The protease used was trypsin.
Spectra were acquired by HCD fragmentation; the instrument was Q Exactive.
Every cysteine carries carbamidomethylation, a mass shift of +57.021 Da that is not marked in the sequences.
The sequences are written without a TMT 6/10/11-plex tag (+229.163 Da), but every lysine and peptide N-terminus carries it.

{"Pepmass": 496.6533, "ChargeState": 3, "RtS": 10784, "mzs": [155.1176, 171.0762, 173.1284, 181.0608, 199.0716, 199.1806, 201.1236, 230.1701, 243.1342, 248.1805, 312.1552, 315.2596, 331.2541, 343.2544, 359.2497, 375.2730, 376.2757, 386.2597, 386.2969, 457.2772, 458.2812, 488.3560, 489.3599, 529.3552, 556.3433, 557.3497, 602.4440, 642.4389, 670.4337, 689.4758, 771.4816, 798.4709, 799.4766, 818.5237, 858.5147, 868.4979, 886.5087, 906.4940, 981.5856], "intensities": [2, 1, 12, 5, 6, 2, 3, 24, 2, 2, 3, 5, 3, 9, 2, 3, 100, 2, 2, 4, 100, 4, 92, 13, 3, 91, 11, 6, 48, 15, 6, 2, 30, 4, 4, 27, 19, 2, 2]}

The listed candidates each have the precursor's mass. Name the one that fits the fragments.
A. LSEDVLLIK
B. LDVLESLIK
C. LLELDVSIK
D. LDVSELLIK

(B)

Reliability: confident, 99%
Ions assigned: 173.1284 int SL-CO, 201.1236 int SL, 230.1701 cleaved tag, 243.1342 int LE, 315.2596 a1, 343.2544 b1, 359.2497 y1-NH3, 376.2757 y1, 458.2812 b2, 489.3599 y2, 529.3552 a3, 557.3497 b3, 602.4440 y3, 642.4389 a4, 670.4337 b4, 689.4758 y4, 771.4816 a5, 799.4766 b5, 818.5237 y5, 858.5147 a6, 868.4979 b6-H2O, 886.5087 b6, 981.5856 b7-H2O